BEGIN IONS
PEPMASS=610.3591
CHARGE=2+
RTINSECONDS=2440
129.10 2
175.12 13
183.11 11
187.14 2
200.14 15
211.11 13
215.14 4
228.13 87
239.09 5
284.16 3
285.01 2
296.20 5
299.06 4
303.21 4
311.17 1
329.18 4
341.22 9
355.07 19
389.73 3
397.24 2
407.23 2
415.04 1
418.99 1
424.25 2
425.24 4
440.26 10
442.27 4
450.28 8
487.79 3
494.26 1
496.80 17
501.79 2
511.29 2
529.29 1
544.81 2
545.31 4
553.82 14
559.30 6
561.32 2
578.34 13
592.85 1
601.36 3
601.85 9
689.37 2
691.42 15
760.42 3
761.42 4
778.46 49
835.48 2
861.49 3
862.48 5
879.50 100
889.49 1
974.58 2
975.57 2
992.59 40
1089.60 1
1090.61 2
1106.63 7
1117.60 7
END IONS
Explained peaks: 175.12: y1, 303.21: y2, 450.28: y3, 578.34: y4, 691.42: y5, 778.46: y6, 389.73: y6^2, 879.50: y7, 440.26: y7^2, 992.59: y8, 496.80: y8^2, 1106.63: y9, 553.82: y9^2, 228.13: b2, 341.22: b3, 442.27: b4, 529.29: b5, 561.32: y4-NH3, 861.49: y7-H2O, 862.48: y7-NH3, 974.58: y8-H2O, 975.57: y8-NH3, 487.79: y8-H2O^2, 1089.60: y9-NH3, 544.81: y9-H2O^2, 545.31: y9-NH3^2, 211.11: b2-NH3, 424.25: b4-H2O, 425.24: b4-NH3, 511.29: b5-H2O, 200.14: a2, 601.36: precursor-H2O^2, 601.85: precursor-NH3^2, 187.14: internal IT-CO, 215.14: internal IT, 311.17: internal NIT-H2O, 329.18: internal NIT, 1090.61: y9-NH3+i
Best candidate: LNITSLQFKR
Match probability: 0.99
Modified residues: none; Calculated mass: 1218.7085 Da; Error: -3.9 ppm; Bonds covered: 9 of 9; Measured neutral mass: 1218.704 Da

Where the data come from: The sample was sourced from Homo sapiens. The sample was digested using trypsin. The fragments were produced by HCD.